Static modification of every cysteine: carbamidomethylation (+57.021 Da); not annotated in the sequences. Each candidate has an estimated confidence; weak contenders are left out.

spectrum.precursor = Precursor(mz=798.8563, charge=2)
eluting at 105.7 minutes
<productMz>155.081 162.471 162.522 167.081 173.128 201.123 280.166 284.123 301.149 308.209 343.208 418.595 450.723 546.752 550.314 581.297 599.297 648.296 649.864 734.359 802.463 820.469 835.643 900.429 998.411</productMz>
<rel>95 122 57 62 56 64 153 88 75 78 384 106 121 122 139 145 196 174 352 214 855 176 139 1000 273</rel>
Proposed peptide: ATEPSLPS[Phospho]PLT[Phospho]PAR 90%
Molecular formula: C63H107N17O27P2 | Monoisotopic mass: 1595.6998 Da | Mass error: -1.1 ppm | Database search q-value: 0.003 | Order not shown by the fragments: A1-E3, P4-L6, P7-S8, P9-T11, P12-R14
Assigned peaks: 343.208 = y3 +PAR | 734.359 = y6 +PLT[Phospho] | 998.411 = y8 +PS[Phospho] | 648.296 = y11++ +PSL | 599.297 = b6 | 900.429 = y8-H3PO4 | 450.723 = y8-H3PO4++ | 155.081 = b2-H2O | 284.123 = b3-H2O | 581.297 = b6-H2O | 173.128 = internal SL-CO | 201.123 = internal SL

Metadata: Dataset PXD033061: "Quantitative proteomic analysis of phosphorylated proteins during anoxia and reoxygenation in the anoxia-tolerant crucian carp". Species sampled: Carassius carassius. Sample details: material: brain; extract: phosphopeptides (TiO2 enrichment). The peptides result from digestion with trypsin. Spectra were acquired on Q Exactive.